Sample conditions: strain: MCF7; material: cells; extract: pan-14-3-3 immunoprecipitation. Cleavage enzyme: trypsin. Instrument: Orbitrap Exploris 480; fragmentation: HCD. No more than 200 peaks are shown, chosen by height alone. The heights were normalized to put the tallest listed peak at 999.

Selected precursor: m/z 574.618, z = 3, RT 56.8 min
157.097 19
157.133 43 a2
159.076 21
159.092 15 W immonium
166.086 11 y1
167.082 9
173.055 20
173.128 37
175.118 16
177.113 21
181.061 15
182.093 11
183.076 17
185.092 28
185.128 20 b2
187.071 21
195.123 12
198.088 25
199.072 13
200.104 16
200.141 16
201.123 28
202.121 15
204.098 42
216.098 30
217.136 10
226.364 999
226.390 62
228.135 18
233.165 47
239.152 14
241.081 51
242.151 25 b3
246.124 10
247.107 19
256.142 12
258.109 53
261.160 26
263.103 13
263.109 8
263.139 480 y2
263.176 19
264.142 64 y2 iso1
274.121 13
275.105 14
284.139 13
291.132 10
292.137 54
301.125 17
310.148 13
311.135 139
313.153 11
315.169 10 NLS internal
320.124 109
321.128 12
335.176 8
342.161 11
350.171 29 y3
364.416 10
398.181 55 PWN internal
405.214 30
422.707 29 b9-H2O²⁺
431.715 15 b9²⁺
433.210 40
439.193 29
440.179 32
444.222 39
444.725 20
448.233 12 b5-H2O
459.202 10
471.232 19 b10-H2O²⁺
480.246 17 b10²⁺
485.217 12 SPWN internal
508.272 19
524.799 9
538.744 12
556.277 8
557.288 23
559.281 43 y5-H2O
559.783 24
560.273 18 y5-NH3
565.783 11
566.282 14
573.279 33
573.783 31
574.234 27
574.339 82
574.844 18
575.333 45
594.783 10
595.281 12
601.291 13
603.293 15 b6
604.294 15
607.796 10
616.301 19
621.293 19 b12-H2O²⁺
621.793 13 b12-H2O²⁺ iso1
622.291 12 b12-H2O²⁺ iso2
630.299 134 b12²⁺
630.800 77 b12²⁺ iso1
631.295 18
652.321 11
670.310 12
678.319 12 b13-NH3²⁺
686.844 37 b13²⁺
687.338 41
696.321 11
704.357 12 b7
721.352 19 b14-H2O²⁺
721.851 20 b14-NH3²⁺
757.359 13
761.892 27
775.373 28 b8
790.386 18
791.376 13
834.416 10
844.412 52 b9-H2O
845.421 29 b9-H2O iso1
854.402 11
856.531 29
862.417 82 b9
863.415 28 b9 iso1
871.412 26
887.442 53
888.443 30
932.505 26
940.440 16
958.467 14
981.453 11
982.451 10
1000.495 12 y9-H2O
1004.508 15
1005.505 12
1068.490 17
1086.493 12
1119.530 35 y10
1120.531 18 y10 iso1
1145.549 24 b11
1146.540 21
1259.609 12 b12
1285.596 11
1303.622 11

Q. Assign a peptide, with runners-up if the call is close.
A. ALGSHHTASPWNLSPF - 99%

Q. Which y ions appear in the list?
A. y1, y2, y3 and y10.

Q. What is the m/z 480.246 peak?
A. At m/z 480.246: b10²⁺, corresponding to the first 10 residues (ALGSHHTASP), charge 2+.